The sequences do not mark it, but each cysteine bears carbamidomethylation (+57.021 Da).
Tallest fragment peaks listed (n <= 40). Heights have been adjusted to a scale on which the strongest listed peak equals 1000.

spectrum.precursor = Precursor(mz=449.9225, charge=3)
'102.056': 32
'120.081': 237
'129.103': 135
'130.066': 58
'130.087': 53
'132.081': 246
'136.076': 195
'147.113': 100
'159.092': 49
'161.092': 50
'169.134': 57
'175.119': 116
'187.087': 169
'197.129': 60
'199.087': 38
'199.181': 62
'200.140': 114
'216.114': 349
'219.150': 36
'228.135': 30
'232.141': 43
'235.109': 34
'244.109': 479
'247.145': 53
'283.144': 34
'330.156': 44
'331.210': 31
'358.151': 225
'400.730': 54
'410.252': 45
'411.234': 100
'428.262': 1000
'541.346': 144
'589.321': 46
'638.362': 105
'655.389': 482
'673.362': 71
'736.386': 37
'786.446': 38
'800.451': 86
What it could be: {"TSFVLPLEDAKK": "low"}
Peak assignments:
  147.11 y(1)
  800.45 y(7)
  400.73 y(7)(2+)
  129.10 y(1)-H2O
  130.09 y(1)-NH3
  161.09 a(2)
  102.06 imm(E)
  120.08 imm(F)

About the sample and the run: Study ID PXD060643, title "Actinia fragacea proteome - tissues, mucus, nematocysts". Organism(s): Actinia fragacea. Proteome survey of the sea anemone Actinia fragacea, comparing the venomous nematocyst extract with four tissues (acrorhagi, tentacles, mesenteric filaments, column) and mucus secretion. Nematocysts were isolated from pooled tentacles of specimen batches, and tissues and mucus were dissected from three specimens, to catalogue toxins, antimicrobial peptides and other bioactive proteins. Proteins were subjected to digestion with trypsin. MS/MS on Q Exactive HF, fragmentation by HCD.